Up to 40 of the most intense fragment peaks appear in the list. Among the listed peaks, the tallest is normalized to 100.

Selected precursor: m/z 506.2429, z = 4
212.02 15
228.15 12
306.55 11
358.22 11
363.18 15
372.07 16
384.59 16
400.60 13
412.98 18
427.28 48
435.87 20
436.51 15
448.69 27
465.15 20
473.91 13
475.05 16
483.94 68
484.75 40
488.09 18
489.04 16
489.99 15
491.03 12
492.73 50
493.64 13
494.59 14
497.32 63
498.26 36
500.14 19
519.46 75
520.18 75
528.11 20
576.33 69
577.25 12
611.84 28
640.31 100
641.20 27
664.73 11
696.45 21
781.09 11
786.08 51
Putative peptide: EHM(ox)SELGALAAAGFAHHEK (prob. 0.99)
Mods: oxidation on M3 | Monoisotopic mass: 2020.9425 Da | Precursor error: -0.0 ppm | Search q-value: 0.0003 | Precursor neutral mass: 2020.942 Da
Peaks accounted for:
  372.07 b6^2
  400.60 b7^2
  436.51 b8^2
  448.69 y8^2
  465.15 y14^3
  483.94 b9-H2O^2 or y9^2
  492.73 b9^2
  520.18 y10^2
  528.11 b10^2
  576.33 y11^2
  611.84 y12^2
  640.31 y13^2

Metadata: Cleavage enzyme: trypsin. Acquired with CID fragmentation. Fragment m/z values are accurate only to about 0.5.